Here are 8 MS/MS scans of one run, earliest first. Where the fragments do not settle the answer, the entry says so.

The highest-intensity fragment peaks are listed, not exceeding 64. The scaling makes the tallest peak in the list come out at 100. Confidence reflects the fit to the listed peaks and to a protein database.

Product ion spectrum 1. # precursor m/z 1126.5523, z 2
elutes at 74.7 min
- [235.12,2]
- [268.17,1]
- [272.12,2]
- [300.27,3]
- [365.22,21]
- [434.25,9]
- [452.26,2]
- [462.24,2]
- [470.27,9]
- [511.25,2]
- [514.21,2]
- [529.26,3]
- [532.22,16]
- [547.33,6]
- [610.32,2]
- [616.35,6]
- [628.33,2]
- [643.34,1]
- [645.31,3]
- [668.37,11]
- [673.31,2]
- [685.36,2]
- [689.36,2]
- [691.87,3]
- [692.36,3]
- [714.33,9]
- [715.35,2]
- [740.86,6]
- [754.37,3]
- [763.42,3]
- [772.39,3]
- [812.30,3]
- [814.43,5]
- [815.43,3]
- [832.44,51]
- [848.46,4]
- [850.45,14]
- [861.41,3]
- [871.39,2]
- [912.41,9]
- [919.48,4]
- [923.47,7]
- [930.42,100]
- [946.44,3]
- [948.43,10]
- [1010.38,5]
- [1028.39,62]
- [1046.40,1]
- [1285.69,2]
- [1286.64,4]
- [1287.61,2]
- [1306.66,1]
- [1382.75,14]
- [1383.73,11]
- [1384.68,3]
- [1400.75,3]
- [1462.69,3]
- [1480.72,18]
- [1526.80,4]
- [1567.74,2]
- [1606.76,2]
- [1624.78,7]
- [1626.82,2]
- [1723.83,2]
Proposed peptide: GSLAEAVGSPPPAATPT(ph)PTPPTR (85%) or anything else (15%)
Fragment assignments: 272.12 AEA internal, 452.26 y4-H2O, 470.27 y4, 511.25 b6-H2O, 529.26 b6, 610.32 b7-H2O, 628.33 b7, 643.34 y13-H3PO4(2+), 668.37 y6, 685.36 b8, 691.87 y14-H3PO4(2+), 740.86 y14(2+), 754.37 b9-H2O, 772.39 b9, 848.46 y8-H3PO4, 946.44 y8, 1285.69 y13-H3PO4, 1306.66 b15, 1382.75 y14-H3PO4, 1462.69 y14-H2O, 1480.72 y14, 1526.80 y16-H3PO4, 1567.74 y15, 1606.76 y16-H2O, 1624.78 y16, 1723.83 y17

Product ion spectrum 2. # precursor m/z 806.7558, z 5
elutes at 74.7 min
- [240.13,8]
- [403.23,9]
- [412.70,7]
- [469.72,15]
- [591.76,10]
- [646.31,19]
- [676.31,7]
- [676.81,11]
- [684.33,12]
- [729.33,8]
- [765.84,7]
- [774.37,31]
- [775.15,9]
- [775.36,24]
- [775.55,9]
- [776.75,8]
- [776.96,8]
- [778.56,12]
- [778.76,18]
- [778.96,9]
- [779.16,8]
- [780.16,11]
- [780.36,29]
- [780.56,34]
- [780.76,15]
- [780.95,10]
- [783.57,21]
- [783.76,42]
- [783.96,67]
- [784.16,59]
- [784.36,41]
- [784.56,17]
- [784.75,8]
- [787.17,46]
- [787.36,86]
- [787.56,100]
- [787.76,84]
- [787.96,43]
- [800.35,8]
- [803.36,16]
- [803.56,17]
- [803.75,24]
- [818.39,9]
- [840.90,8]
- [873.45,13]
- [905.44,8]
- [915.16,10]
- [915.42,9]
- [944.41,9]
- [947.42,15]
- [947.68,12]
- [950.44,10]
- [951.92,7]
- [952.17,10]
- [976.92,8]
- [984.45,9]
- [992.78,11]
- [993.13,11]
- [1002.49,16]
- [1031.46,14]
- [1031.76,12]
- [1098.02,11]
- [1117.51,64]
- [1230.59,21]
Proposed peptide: KELNSNHDGADETS(ph)EKEQQEAIEHIDEVQNEIDR (40%) or KELNS(ph)NHDGADETSEKEQQEAIEHIDEVQNEIDR (25%) or KELNSNHDGADET(ph)SEKEQQEAIEHIDEVQNEIDR (25%)
Fragment assignments, assuming the first: 240.13 b2-H2O, 403.23 y3, 469.72 b8(2+), 646.31 y5, 684.33 y11(2+), 774.37 y6, 787.17 p-H3PO4(5+), 787.36 p-H3PO4(5+) iso1, 787.56 p-H3PO4(5+) iso2, 787.76 p-H3PO4(5+) iso3, 803.36 p-NH3(5+), 803.56 p-NH3(5+) iso1, 803.75 p-NH3(5+) iso2, 840.90 y14(2+), 873.45 y7, 905.44 y15(2+), 1002.49 y8, 1031.46 y26(3+), 1098.02 y18(2+), 1117.51 y9, 1230.59 y10

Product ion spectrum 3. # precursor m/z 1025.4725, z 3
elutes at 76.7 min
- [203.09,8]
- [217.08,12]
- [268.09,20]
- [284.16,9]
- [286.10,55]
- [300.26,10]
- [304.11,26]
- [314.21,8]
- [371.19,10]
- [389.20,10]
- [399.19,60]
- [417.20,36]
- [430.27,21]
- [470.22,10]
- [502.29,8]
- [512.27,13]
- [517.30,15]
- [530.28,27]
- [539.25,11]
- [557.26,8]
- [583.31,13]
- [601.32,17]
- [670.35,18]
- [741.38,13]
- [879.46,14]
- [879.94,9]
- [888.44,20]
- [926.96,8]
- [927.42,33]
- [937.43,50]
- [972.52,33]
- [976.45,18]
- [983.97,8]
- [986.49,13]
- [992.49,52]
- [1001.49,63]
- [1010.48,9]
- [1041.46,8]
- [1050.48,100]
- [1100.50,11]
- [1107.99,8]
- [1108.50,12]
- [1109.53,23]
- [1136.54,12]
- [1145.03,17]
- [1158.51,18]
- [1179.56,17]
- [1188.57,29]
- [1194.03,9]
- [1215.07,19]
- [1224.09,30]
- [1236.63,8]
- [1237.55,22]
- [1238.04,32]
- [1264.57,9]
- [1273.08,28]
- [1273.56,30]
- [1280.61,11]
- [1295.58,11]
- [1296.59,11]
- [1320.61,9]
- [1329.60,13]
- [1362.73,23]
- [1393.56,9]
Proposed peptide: DTSLLASATDPEPC(cam)SS(ph)PHRPQMVSPVSK (85%) or DTSLLASATDPEPC(cam)S(ph)SPHRPQMVSPVSK (15%)
Fragment assignments, assuming the first: 217.08 b2, 284.16 VSP internal, 286.10 b3-H2O, 304.11 b3, 314.21 SLL internal, 371.19 SPVS internal, 389.20 a4, 399.19 b4-H2O, 417.20 b4, 430.27 y4, 502.29 a5, 512.27 b5-H2O, 517.30 y5, 530.28 b5, 583.31 b6-H2O, 601.32 b6, 670.35 b7-H2O, 741.38 b8-H2O, 888.44 y16-H3PO4(2+), 937.43 y16(2+), 972.52 y9, 1001.49 y18-H3PO4(2+), 1041.46 y18-H2O(2+), 1050.48 y18(2+), 1107.99 y19(2+), 1108.50 y19(2+) iso1, 1109.53 y20-H3PO4(2+), 1145.03 y21-H3PO4(2+), 1158.51 y20(2+), 1188.57 y22-H3PO4(2+), 1194.03 y21(2+), 1224.09 y23-H3PO4(2+), 1237.55 y22(2+), 1264.57 y23-NH3(2+), 1273.08 y23(2+), 1280.61 b13-H2O, 1320.61 y24-H2O(2+), 1329.60 y24(2+), 1362.73 y12

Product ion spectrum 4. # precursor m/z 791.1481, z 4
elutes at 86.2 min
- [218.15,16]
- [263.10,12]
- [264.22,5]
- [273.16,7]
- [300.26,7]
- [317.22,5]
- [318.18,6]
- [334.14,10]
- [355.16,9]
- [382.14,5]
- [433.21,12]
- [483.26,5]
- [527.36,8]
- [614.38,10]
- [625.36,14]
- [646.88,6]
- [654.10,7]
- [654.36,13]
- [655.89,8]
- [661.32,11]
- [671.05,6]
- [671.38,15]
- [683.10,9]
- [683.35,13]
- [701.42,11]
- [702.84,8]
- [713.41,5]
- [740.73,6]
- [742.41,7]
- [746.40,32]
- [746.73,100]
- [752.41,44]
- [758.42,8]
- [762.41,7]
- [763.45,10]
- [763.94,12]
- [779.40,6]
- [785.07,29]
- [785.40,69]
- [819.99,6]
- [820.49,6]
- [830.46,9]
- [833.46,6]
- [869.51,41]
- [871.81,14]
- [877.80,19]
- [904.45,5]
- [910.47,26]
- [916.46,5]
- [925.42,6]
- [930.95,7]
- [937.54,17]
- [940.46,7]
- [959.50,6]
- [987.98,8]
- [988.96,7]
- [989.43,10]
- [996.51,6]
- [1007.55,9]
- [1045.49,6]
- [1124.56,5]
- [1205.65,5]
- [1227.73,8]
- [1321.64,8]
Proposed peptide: VAFDPEQKPLHGVLKT(ph)PTSS(ph)PASSPLVAK (65%) or VAFDPEQKPLHGVLKT(ph)PTS(ph)SPASSPLVAK (15%) or VAFDPEQKPLHGVLKT(ph)PT(ph)SSPASSPLVAK (5%) or anything else (15%)
Fragment assignments, assuming the first: 218.15 y2, 317.22 y3, 318.18 b3, 334.14 AFD internal, 355.16 PEQ internal, 433.21 b4, 483.26 PEQK internal, 527.36 y5, 661.32 y13(2+), 701.42 y7, 702.84 y14-H3PO4(2+), 830.46 b15(2+), 869.51 y9, 910.47 y25(3+), 1321.64 y13

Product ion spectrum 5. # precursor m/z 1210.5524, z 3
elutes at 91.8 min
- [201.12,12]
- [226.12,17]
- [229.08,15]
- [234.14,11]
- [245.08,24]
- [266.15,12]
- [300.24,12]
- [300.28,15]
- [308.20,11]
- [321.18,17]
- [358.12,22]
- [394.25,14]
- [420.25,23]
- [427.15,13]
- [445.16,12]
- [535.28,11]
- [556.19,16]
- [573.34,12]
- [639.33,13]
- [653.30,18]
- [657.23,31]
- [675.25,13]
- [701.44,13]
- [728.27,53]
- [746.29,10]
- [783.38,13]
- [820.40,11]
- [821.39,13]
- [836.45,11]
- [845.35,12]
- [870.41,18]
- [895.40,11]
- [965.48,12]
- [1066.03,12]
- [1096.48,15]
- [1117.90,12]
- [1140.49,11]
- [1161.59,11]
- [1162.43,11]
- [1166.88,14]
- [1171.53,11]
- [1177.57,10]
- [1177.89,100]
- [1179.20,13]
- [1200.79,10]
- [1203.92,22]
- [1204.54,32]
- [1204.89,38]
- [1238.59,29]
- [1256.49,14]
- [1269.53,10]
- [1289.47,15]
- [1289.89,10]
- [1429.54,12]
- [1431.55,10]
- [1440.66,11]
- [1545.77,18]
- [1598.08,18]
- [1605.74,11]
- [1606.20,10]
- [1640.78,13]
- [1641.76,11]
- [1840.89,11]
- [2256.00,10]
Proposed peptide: DRWPEVSPEDTQSLSLSEES(ph)PSKETSLDVSSK (70%) or DRWPEVSPEDTQSLSLS(ph)EESPSKETSLDVSSK (10%) or DRWPEVSPEDTQSLSLSEESPS(ph)KETSLDVSSK (5%)
Fragment assignments, assuming the first: 234.14 y2, 321.18 y3, 420.25 y4, 535.28 y5, 639.33 y12(2+), 783.38 b6, 836.45 y8, 870.41 b7, 895.40 y16(2+), 965.48 y9, 1177.89 p-H3PO4(3+), 1204.54 p-H2O(3+), 1204.89 p-NH3(3+), 1440.66 b12, 1640.78 b14, 1840.89 b16

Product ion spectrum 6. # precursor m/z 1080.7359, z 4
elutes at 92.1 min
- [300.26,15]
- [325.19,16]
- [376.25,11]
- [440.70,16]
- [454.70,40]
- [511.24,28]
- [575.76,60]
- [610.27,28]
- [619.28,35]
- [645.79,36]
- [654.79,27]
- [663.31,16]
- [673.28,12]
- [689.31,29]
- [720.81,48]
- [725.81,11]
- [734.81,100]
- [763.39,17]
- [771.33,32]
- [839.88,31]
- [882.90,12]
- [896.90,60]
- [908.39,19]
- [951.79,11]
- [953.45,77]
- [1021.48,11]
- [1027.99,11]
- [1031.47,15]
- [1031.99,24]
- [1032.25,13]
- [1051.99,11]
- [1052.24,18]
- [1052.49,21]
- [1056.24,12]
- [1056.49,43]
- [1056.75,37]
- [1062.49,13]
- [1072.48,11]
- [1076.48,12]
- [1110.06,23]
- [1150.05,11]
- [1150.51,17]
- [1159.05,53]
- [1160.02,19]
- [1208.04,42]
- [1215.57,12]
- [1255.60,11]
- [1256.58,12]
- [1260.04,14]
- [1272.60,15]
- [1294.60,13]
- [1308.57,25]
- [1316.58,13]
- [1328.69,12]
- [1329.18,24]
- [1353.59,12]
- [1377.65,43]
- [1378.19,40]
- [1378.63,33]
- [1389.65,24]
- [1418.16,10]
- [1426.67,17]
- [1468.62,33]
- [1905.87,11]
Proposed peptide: DREGPTDHLESAC(cam)PLNLPLQNNHT(ph)AADM(ox)YLSPVRS(ph)PK (45%) or DREGPTDHLESAC(cam)PLNLPLQNNHTAADM(ox)YLS(ph)PVRS(ph)PK (35%) or DREGPTDHLESAC(cam)PLNLPLQNNHT(ph)AADM(ox)YLS(ph)PVRSPK (5%) or anything else (15%)
Fragment assignments, assuming the first: 325.19 PLN internal, 454.70 b8(2+), 511.24 b9(2+), 575.76 b10(2+), 610.27 b11-H2O(2+), 619.28 b11(2+), 645.79 b12-H2O(2+), 654.79 b12(2+), 725.81 b13-H2O(2+), 734.81 b13(2+), 763.39 y6, 771.33 b7, 839.88 b15(2+), 896.90 b16(2+), 908.39 b8, 953.45 b17(2+), 1021.48 b9, 1056.24 p-H3PO4(4+), 1056.49 p-H3PO4(4+) iso1, 1056.75 p-H3PO4(4+) iso2, 1076.48 p-NH3(4+), 1150.51 b10, 1159.05 y20-H3PO4(2+), 1208.04 y20(2+), 1215.57 y21-H3PO4(2+), 1255.60 y10-H2O, 1256.58 y10-NH3, 1272.60 y22-H3PO4(2+), 1308.57 b12, 1418.16 y24-NH3(2+), 1426.67 y24(2+), 1468.62 b13, 1905.87 b17

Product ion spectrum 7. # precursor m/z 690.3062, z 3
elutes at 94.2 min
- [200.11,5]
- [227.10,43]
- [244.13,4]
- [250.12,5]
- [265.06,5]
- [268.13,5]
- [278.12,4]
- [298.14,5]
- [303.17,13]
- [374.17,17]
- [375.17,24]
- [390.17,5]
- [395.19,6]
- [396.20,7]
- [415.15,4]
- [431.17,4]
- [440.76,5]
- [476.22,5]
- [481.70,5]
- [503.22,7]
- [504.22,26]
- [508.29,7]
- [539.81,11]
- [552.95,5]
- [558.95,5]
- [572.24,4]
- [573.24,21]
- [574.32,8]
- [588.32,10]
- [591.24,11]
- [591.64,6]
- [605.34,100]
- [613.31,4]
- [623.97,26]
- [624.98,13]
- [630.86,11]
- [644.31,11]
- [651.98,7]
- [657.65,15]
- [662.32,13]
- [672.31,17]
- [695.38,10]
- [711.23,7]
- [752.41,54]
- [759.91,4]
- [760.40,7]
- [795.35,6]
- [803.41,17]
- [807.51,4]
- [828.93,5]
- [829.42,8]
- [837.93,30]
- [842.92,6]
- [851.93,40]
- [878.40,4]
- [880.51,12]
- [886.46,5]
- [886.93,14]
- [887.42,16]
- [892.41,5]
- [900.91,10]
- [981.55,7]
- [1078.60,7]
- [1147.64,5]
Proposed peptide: TPS(ph)SEEIS(ph)PTKFPGLYR (65%) or T(ph)PSSEEIS(ph)PTKFPGLYR (30%) or TPSS(ph)EEIS(ph)PTKFPGLYR (5%)
Fragment assignments, assuming the first: 265.06 PS(ph) internal, 268.13 b3-H3PO4, 303.17 y5(2+), 440.76 y7(2+), 508.29 y4, 539.81 y9(2+), 574.32 y10-H3PO4(2+), 588.32 y5-NH3, 605.34 y5, 630.86 y11-H3PO4(2+), 657.65 p-H3PO4(3+), 695.38 y12-H3PO4(2+), 711.23 b6, 752.41 y6, 759.91 y13-H3PO4(2+), 760.40 y13-H3PO4(2+) iso1, 803.41 y14-H3PO4(2+), 880.51 y7, 886.93 y15-H3PO4(2+), 981.55 y8, 1078.60 y9, 1147.64 y10-H3PO4

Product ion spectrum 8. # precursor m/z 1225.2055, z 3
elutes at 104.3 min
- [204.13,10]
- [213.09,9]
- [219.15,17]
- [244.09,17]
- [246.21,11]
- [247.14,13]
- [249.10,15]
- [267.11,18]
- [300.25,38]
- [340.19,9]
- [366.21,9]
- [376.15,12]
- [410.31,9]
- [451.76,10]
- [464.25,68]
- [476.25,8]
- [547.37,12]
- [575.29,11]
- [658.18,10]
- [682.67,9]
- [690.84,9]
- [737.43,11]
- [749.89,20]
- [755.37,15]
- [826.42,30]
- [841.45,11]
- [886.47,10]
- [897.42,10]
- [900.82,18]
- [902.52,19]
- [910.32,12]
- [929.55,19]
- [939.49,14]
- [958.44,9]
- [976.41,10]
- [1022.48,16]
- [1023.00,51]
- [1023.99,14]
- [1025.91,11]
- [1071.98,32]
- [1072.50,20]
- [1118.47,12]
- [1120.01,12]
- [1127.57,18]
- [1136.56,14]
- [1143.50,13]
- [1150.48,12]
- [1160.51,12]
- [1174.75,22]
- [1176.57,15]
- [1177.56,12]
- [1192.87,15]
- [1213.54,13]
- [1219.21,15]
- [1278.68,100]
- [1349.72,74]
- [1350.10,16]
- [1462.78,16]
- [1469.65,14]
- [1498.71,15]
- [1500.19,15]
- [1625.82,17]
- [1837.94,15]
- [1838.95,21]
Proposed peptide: EHM(ox)M(ox)DGVTTRTFC(cam)GT(ph)PDYIAPEIIAYQPYGK (45%) or EHM(ox)M(ox)DGVT(ph)TRTFC(cam)GTPDYIAPEIIAYQPYGK (15%) or EHM(ox)M(ox)DGVTTRT(ph)FC(cam)GTPDYIAPEIIAYQPYGK (15%) or EHM(ox)M(ox)DGVTT(ph)RTFC(cam)GTPDYIAPEIIAYQPYGK (10%)
Fragment assignments, assuming the first: 204.13 y2, 249.10 b2-H2O, 267.11 b2, 340.19 PEI internal, 464.25 y4, 575.29 y5-NH3, 755.37 y6, 826.42 y7, 910.32 b15-NH3(2+), 939.49 y8, 1219.21 p-H2O(3+), 1278.68 y11, 1349.72 y12, 1462.78 y13, 1837.94 y16, 1838.95 y16 iso1

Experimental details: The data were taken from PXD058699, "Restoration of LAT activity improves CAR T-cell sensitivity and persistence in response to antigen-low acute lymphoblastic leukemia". Origin (species): Homo sapiens. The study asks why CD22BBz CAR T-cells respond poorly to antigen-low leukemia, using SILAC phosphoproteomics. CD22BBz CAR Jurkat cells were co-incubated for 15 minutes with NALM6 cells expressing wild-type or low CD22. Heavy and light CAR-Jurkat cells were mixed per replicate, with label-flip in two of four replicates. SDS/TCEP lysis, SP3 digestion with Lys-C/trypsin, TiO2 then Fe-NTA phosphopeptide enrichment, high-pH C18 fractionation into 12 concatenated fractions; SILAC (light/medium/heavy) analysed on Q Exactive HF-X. Sample details: strain: Jurkat (CD22BBz CAR clone) co-incubated with NALM6; material: cells; time: 15 min co-incubation; extract: phosphopeptides (TiO2 and Fe-NTA enrichment); fraction: high pH fraction 5. Proteolysis was carried out with trypsin. Tandem mass spectra were obtained on Q Exactive HF-X by means of HCD fragmentation.